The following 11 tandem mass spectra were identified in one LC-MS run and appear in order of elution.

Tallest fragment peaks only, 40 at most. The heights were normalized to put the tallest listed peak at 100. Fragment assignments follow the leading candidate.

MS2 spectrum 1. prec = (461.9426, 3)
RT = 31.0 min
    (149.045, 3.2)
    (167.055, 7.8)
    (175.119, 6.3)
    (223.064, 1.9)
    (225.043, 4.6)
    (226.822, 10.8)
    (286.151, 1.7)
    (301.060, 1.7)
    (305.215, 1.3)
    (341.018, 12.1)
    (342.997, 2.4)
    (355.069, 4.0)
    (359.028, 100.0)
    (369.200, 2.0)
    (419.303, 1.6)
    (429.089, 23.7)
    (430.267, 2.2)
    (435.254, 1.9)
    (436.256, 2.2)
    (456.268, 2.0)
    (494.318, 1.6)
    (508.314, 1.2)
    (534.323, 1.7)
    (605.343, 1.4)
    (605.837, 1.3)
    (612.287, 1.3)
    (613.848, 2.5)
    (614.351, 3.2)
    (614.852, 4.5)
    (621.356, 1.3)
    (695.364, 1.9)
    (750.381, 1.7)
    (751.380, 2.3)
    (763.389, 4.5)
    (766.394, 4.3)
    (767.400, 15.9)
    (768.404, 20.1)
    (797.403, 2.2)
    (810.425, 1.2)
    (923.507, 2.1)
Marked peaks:
- y1 +R, 175.119
- y3 +HG, 369.200
- y5 +NE, 612.287
- y7 +VV, 810.425
- y8 +L, 923.507
- b6 2+, 508.314
- precursor-NH3 3+, 456.268
- whole tag, 305.215
Peptide: [TMTpro]-RLVVNEHGR (prob. 90%)
Formula: C53[13C]7H103N19[15N]2O16; Calculated mass: 1382.8067 Da; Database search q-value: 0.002

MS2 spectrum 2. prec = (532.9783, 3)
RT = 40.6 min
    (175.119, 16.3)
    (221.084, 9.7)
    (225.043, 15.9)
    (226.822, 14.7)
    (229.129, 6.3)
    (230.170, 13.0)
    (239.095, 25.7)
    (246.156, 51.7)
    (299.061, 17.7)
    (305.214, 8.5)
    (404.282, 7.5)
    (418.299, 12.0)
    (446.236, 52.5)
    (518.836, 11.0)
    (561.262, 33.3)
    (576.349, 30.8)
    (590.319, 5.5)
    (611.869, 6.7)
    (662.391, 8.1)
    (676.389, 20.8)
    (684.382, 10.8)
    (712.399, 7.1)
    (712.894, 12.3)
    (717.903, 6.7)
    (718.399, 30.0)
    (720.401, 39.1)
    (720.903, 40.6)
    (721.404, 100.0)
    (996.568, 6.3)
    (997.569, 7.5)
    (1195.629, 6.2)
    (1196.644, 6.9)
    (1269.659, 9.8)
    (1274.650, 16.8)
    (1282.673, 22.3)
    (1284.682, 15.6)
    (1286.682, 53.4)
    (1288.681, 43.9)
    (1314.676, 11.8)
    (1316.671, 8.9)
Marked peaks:
- y1 +R, 175.119
- y2 +A, 246.156
- y4 +AE, 446.236
- y5 +D, 561.262
- y8 2+ +AK[TMTpro]D, 590.319
- b1 +[TMTpro]-L, 418.299
- b4 2+ +AK[TMTpro]D, 518.836
- b5 2+ +D, 576.349
- b6 2+ +A, 611.869
- b7 2+ +E, 676.389
- y2-NH3, 229.129
- whole tag, 305.214
Peptide: [TMTpro]-LAK[TMTpro]DDAEAR (prob. 99%)
Formula: C56[13C]14H119N15[15N]4O22; Calculated mass: 1595.9128 Da; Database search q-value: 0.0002

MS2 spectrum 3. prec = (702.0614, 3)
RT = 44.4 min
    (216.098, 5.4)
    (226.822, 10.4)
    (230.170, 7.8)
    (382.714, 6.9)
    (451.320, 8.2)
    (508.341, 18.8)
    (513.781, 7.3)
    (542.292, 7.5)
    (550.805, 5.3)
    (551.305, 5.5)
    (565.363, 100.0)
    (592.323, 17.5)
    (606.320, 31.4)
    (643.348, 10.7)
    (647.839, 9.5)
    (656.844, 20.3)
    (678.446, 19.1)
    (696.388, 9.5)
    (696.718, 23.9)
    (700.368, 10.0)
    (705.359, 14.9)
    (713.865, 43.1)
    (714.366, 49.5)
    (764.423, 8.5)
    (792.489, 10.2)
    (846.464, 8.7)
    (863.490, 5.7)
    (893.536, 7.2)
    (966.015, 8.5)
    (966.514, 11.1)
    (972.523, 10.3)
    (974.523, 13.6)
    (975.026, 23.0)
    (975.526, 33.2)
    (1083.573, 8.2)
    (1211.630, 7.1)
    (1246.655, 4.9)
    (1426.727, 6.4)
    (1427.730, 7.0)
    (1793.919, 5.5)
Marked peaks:
- y1 +K[TMTpro], 451.320
- y2 +G, 508.341
- y3 +G, 565.363
- y4 +I, 678.446
- y5 +N, 792.489
- y6 +T, 893.536
- b4, 764.423
- b4 2+, 382.714
- b5 +V, 863.490
- b6 2+ +Y, 513.781
- b7 +G, 1083.573
- b7 2+, 542.292
- b8 +Q, 1211.630
- b8 2+, 606.320
- b9 2+ +T, 656.844
- b10 +N, 1426.727
- b10 2+, 713.865
- b5-NH3, 846.464
- b9-H2O 2+, 647.839
- b10-NH3 2+, 705.359
- precursor-NH3 3+, 696.388
- internal TN, 216.098
- b10 2+ 13C, 714.366
- b10 13C, 1427.730
Peptide: [TMTpro]-RSSEVYGQTNIGGK[TMTpro] (prob. 99%)
Formula: C78[13C]14H152N22[15N]4O29; Calculated mass: 2103.1570 Da; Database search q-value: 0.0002

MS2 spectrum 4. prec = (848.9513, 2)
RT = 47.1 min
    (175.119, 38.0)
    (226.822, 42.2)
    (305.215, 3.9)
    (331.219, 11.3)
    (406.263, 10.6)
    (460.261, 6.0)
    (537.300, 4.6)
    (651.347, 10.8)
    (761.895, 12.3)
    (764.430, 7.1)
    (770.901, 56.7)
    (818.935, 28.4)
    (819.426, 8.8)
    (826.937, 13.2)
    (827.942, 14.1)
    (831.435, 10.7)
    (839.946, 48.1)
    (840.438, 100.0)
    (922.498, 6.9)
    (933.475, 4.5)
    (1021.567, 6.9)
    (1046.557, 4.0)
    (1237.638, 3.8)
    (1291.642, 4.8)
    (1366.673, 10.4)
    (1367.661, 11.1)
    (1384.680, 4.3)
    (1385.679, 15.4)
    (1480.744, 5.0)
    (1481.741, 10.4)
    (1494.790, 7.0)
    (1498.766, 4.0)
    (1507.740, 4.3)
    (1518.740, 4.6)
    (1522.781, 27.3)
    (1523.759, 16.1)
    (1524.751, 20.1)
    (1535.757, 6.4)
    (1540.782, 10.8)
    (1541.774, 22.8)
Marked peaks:
- y1 +R, 175.119
- y2 +R, 331.219
- y3 +E, 460.261
- y8, 933.475
- y9 +L, 1046.557
- y11 +MN, 1291.642
- b1 +[TMTpro]-T, 406.263
- b2 +M, 537.300
- b3 +N, 651.347
- b4 +L, 764.430
- b6 +GT, 922.498
- b7 +V, 1021.567
- b9 +SE, 1237.638
- b10 +E, 1366.673
- b11 +R, 1522.781
- b11 2+, 761.895
- a11, 1494.790
- precursor-H2O 2+, 839.946
- precursor-NH3 2+, 840.438
- whole tag, 305.215
Peptide: [TMTpro]-TMNLGTVSEERR (prob. 99%)
Formula: C63[13C]7H122N20[15N]2O24S; Calculated mass: 1695.8899 Da; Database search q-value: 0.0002

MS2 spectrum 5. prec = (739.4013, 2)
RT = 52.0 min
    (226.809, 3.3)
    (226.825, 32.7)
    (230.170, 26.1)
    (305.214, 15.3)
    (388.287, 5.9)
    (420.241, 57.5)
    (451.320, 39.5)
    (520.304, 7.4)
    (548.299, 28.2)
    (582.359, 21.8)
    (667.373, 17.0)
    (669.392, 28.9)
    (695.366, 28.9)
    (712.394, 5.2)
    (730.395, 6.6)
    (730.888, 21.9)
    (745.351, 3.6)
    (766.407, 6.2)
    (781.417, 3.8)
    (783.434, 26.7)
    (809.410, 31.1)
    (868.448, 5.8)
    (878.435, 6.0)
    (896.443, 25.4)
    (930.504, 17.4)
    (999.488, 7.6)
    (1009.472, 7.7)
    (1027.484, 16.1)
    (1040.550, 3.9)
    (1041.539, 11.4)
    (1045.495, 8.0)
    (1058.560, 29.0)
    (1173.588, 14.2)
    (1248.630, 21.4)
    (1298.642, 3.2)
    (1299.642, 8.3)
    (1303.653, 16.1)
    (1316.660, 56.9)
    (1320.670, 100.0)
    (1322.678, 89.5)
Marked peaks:
- y1 +K[TMTpro], 451.320
- y2 +M, 582.359
- y3 +S, 669.392
- y4 +N, 783.434
- y5 +F, 930.504
- y6 +Q, 1058.560
- b1 +[TMTpro]-D, 420.241
- b2 +Q, 548.299
- b3 +F, 695.366
- b4 +N, 809.410
- b5 +S, 896.443
- b6 +M, 1027.484
- y4-NH3, 766.407
- y6-H2O, 1040.550
- y6-NH3, 1041.539
- b5-H2O, 878.435
- b6-H2O, 1009.472
- a2, 520.304
- a3, 667.373
- a4, 781.417
- a5, 868.448
- a6, 999.488
- precursor-H2O 2+, 730.395
- precursor-NH3 2+, 730.888
- whole tag, 305.214
Peptide: [TMTpro]-DQFNSMK[TMTpro] (prob. 99%)
Formula: C52[13C]14H106N12[15N]4O19S; Calculated mass: 1476.7892 Da; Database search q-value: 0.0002

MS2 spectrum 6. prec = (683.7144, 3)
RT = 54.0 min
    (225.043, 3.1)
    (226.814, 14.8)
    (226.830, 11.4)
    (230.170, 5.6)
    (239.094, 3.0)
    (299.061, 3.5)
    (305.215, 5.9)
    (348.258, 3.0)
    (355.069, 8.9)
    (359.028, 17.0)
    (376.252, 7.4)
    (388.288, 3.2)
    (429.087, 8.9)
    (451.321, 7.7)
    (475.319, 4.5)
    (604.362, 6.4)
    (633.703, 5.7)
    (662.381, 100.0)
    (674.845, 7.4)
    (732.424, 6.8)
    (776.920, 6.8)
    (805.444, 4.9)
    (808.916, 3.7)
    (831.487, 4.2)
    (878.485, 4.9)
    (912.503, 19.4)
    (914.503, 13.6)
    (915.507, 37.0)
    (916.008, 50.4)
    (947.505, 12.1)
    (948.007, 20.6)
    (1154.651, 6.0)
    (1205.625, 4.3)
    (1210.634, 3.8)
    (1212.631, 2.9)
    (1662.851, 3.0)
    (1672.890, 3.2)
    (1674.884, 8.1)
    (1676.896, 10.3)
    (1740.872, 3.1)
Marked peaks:
- y1 +K[TMTpro], 451.321
- b1 +[TMTpro]-A, 376.252
- b2 +V, 475.319
- b3 +E, 604.362
- b4 +Q, 732.424
- b5 +V, 831.487
- y7-CH4SO, 1154.651
- a1, 348.258
- precursor-CH4SO 3+, 662.381
- whole tag, 305.215
Peptide: [TMTpro]-AVEQVSTEM[Oxidation]FRK[TMTpro] (prob. 90%)
Formula: C77[13C]14H151N19[15N]4O27S; Calculated mass: 2048.1222 Da; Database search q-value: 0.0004

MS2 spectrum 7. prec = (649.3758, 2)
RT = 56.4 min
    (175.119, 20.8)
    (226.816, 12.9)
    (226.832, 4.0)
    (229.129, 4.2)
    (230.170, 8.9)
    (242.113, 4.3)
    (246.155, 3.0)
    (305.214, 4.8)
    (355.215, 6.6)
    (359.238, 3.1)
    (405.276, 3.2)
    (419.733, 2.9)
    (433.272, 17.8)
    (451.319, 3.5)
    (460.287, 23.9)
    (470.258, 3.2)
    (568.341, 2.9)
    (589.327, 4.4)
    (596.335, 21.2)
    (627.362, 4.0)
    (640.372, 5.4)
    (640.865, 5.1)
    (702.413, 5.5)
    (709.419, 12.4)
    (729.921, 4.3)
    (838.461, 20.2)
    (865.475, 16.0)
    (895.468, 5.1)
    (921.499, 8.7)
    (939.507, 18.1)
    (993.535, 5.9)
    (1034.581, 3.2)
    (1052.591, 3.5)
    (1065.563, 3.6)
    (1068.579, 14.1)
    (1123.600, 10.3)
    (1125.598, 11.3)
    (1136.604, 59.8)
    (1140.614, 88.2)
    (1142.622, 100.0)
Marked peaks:
- y1 +R, 175.119
- y2 +A, 246.155
- y3 +I, 359.238
- y4 +T, 460.287
- y5 +E, 589.327
- y6 +I, 702.413
- y7 +Y, 865.475
- b1 +[TMTpro]-Q, 433.272
- b2 +Y, 596.335
- b3 +I, 709.419
- b4 +E, 838.461
- b5 +T, 939.507
- b6 +I, 1052.591
- y2-NH3, 229.129
- b5-H2O, 921.499
- b6-H2O, 1034.581
- a1, 405.276
- a2, 568.341
- precursor-H2O 2+, 640.372
- precursor-NH3 2+, 640.865
- whole tag, 305.214
Peptide: [TMTpro]-QYIETIAR (prob. 99%)
Formula: C52[13C]7H97N13[15N]2O17; Calculated mass: 1296.7362 Da; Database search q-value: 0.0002

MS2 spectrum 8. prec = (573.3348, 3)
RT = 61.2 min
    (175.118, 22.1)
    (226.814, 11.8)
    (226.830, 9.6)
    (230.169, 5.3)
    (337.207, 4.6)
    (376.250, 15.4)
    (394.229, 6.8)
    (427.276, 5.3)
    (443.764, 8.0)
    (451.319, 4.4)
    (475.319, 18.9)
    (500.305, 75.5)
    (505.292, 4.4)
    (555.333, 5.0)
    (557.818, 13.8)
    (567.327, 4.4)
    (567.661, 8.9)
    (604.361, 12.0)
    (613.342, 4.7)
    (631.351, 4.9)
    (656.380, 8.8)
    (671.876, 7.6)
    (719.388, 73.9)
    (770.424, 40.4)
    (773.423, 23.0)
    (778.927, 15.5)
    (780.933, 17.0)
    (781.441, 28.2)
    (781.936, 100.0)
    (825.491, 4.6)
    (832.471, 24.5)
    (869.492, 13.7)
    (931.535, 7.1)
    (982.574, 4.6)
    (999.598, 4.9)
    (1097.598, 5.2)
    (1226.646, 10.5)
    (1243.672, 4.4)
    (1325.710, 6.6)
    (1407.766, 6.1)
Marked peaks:
- y1 +R, 175.118
- y5 2+, 337.207
- y6 2+ +N, 394.229
- y7 2+ +V, 443.764
- y8 +L, 999.598
- y8 2+, 500.305
- y9 2+ +D, 557.818
- y10 +E, 1243.672
- y11 2+ +V, 671.876
- b1 +[TMTpro]-A, 376.250
- b2 +V, 475.319
- b3 +E, 604.361
- b4 +D, 719.388
- b5 +L, 832.471
- b6 +V, 931.535
- y3-NH3, 427.276
- y4-NH3, 555.333
- y5-NH3, 656.380
- y6-NH3, 770.424
- y7-NH3, 869.492
- y8-NH3, 982.574
- y9-NH3, 1097.598
- y10-NH3, 1226.646
- y11-NH3, 1325.710
- precursor-H2O 3+, 567.327
- precursor-NH3 3+, 567.661
Peptide: [TMTpro]-AVEDLVNTQIRR (prob. 99%)
Formula: C67[13C]7H129N21[15N]2O23; Calculated mass: 1716.9807 Da; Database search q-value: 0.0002

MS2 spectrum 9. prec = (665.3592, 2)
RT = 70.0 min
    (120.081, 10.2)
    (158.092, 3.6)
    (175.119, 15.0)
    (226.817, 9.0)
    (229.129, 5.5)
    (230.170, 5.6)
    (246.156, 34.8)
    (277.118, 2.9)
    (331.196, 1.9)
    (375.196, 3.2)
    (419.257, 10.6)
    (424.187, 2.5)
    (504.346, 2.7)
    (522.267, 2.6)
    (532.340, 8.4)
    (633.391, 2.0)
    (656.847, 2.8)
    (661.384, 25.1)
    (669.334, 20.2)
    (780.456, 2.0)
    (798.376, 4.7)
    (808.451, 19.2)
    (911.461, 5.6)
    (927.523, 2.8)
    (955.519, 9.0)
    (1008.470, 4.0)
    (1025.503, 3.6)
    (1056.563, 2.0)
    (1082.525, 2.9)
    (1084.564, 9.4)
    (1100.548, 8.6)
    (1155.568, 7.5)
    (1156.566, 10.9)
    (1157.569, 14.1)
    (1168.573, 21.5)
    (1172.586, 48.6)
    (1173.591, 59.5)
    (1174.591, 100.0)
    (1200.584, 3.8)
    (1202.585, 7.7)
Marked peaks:
- y1 +R, 175.119
- y2 +A, 246.156
- y3 +E, 375.196
- y4 +F, 522.267
- y5 +F, 669.334
- y6 +E, 798.376
- y7 +I, 911.461
- b1 +[TMTpro]-N, 419.257
- b2 +I, 532.340
- b3 +E, 661.384
- b4 +F, 808.451
- b5 +F, 955.519
- b6 +E, 1084.564
- y1-NH3, 158.092
- y2-NH3, 229.129
- a2, 504.346
- a3, 633.391
- a4, 780.456
- a5, 927.523
- a6, 1056.563
- precursor-NH3 2+, 656.847
- internal EFF, 424.187
- imm F, 120.081
Peptide: [TMTpro]-NIEFFEAR (prob. 99%)
Formula: C55[13C]7H93N13[15N]2O17; Calculated mass: 1328.7049 Da; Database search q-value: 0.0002

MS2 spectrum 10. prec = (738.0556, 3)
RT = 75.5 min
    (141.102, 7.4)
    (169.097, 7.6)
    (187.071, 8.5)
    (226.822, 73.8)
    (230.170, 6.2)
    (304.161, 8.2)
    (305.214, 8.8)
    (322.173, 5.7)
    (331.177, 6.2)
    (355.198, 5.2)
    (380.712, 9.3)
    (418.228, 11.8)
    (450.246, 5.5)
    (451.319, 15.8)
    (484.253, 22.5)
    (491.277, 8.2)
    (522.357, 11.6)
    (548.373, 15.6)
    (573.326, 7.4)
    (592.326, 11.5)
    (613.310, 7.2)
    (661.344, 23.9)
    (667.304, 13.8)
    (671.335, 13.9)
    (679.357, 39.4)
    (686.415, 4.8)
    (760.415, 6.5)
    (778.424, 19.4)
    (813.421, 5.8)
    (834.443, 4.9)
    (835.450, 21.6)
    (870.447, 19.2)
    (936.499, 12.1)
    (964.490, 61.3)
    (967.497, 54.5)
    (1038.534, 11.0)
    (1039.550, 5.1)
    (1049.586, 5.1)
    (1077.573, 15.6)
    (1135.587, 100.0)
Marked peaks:
- y3 +FQR, 450.246
- y4 +Y, 613.310
- y6 +SL, 813.421
- y7 +G, 870.447
- y8 +P, 967.497
- y8 2+, 484.253
- y9 +A, 1038.534
- y10 +P, 1135.587
- b2 +[TMTpro]-GE, 491.277
- b3 +T, 592.326
- b4 +S, 679.357
- b5 +V, 778.424
- b6 +G, 835.450
- b7 +E, 964.490
- b8 +L, 1077.573
- b4-H2O, 661.344
- b5-H2O, 760.415
- a7, 936.499
- internal PA-CO, 141.102
- internal PA, 169.097
- internal GE, 187.071
- internal PGSL, 355.198
- whole tag, 305.214
Peptide: [TMTpro]-GETSVGELPAPGSLYFQR (prob. 99%)
Formula: C93[13C]7H155N23[15N]2O31; Calculated mass: 2211.1496 Da; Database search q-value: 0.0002

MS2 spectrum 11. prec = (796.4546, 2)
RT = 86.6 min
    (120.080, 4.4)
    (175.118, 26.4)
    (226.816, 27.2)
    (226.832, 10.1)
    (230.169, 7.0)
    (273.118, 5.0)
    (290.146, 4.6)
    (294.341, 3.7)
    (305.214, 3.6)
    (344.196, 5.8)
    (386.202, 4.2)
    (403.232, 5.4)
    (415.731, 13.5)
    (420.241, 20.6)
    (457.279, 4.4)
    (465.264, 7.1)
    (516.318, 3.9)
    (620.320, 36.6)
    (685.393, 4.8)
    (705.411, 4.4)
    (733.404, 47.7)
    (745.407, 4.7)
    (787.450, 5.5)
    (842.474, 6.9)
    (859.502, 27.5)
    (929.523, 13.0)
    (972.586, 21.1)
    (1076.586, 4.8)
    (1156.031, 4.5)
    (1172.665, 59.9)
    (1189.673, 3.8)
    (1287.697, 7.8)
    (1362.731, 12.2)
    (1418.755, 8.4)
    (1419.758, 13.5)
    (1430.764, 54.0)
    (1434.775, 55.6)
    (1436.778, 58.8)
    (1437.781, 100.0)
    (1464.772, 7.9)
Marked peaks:
- y1 +R, 175.118
- y2 +D, 290.146
- y3 +L, 403.232
- y4 +L, 516.318
- y7 +PVF, 859.502
- y8 +I, 972.586
- y10 +AE, 1172.665
- b1 +[TMTpro]-D, 420.241
- b3 +AE, 620.320
- b4 +I, 733.404
- b6 +PV, 929.523
- b7 +F, 1076.586
- b8 +L, 1189.673
- y2-NH3, 273.118
- y3-NH3, 386.202
- y7-NH3, 842.474
- a4, 705.411
- precursor-H2O 2+, 787.450
- internal PVF, 344.196
- internal IPVF, 457.279
- internal PVFLLD, 685.393
- imm F, 120.080
- whole tag, 305.214
Peptide: [TMTpro]-DAEIPVFLLDR (prob. 99%)
Formula: C67[13C]7H119N15[15N]2O21; Calculated mass: 1590.8942 Da; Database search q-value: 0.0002

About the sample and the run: Cleaved with trypsin. Instrument used: Orbitrap Fusion Lumos.